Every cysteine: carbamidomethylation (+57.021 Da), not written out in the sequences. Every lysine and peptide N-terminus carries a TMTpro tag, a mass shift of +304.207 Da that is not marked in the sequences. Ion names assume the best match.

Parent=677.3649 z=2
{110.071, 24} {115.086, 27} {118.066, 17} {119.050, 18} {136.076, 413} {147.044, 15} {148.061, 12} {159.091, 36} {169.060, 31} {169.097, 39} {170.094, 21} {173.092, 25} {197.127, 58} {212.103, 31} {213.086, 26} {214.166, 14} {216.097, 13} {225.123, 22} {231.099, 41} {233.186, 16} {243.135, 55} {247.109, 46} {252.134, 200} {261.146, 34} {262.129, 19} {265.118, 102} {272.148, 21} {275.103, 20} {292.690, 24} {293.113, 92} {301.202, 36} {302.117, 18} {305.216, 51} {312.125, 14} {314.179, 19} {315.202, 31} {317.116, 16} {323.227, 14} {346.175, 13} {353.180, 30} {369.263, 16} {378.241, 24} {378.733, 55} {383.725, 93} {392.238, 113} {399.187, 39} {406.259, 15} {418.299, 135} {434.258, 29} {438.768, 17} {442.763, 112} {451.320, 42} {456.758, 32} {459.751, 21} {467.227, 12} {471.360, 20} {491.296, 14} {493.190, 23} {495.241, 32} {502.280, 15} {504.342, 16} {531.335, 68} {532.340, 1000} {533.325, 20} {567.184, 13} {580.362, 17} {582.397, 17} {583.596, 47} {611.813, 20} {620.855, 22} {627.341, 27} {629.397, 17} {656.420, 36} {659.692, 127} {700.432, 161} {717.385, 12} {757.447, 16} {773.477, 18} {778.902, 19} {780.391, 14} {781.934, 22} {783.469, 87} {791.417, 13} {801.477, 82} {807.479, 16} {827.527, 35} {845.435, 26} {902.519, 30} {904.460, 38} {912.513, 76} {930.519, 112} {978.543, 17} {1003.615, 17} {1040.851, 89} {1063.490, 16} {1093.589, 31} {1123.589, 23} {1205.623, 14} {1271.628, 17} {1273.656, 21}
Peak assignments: 261.15 [y2] | 418.30 [b1] | 532.34 [b2] | 629.40 [b3] | 700.43 [b4] | 801.48 [b5] | 930.52 [b6] | 1093.59 [b7] | 243.14 [y2-H2O] | 783.47 [b5-H2O] | 912.51 [b6-H2O] | 1205.62 [b8-NH3] | 504.34 [a2] | 169.10 [internal PA] | 173.09 [internal AT] | 212.10 [internal NP] | 213.09 [internal TE-H2O] | 231.10 [internal TE] | 265.12 [internal EY-CO] | 275.10 [internal EY-H2O] | 293.11 [internal EY] | 399.19 [internal PATE] | 136.08 [immonium Y] | 305.22 [intact tag]
Peptide call: LNPATEYEI (confident)
Modified residues: only the fixed ones; Formula: C55[13C]7H97N11[15N]2O20; Error: +0.3 ppm; Bond coverage: 7 of 8; Protein match: Tenascin-R (TNR, Q92752); Residues: 923-931; Protein's organism: Homo sapiens; Termini: one end was not made by the enzyme; Order taken from the database: E8-I9

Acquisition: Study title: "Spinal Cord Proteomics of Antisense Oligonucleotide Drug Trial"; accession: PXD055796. The biological source of the sample is Homo sapiens. Conditions of this sample: run type: fraction series; material: spinal cord tissue; extract: high-pH reversed-phase peptide fraction; fraction: 55. Proteins were digested with trypsin. These are HCD spectra acquired on Orbitrap Astral.